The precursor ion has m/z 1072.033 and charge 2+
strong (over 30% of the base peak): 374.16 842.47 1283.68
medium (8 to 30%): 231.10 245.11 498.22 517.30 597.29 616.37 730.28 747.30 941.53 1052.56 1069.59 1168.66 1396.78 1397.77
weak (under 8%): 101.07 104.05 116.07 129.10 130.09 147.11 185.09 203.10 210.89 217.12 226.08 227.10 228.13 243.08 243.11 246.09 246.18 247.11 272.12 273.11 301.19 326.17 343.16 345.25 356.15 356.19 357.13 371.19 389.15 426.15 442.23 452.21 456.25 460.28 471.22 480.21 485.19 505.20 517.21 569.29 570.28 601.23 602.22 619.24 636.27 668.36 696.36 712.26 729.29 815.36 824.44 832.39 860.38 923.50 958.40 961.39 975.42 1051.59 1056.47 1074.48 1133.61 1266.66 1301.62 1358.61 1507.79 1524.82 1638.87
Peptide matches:
- TE[+14.0157]EMNQIDVQVPEVGDVVK: medium
- TEE[+14.0157]MNQIDVQVPEVGDVVK: very low
Source protein: Small ribosomal subunit protein bS1 homolog (ypfD, P38494)
Species: Bacillus subtilis
Precursor neutral mass: 2142.051 Da
Ion assignments, taking the likeliest candidate: {"imm. Q": 101.07, "imm. M": 104.05, "y1-H2O": 129.10, "y1-NH3": 130.09, "y1": 147.11, "a2": 217.12, "b2-H2O": 227.10, "int(VQ)": 228.13, "int(NQ)": 243.11, "b2": 245.11, "int(MN)": 246.09, "y2": 246.18, "int(VGD)": 272.12, "int(E[+14.0157]E)": 273.11, "int(VPE)": 326.17, "int(DVQ)": 343.16, "y3": 345.25, "b3-H2O": 356.15, "int(NQI)": 356.19, "int(VGDV)": 371.19, "b3": 374.16, "int(DVQV)": 442.23, "int(QIDV)": 456.25, "y4": 460.28, "int(NQID)": 471.22, "int(PEVGD)": 498.22, "b4": 505.20, "y5": 517.30, "int(PEVGDV)": 597.29, "b5-H2O": 601.23, "b5-NH3": 602.22, "y6": 616.37, "b5": 619.24, "b6-H2O": 729.29, "b6-NH3": 730.28, "b6": 747.30, "a7": 832.39, "y8": 842.47, "b7": 860.38, "y9": 941.53, "b8": 975.42, "y10-H2O": 1051.59, "y10-NH3": 1052.56, "b9-H2O": 1056.47, "y10": 1069.59, "b9": 1074.48, "y11": 1168.66, "y12-NH3": 1266.66, "y12": 1283.68, "b11": 1301.62, "y13": 1396.78, "y14-NH3": 1507.79, "y14": 1524.82, "y15": 1638.87}

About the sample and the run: Derived from Bacillus subtilis subsp. subtilis str. 168. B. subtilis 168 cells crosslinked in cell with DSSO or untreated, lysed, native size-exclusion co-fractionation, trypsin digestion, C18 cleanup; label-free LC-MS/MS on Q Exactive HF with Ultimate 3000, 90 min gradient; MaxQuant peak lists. Sample details: strain: 168. Enzyme used for proteolysis: trypsin.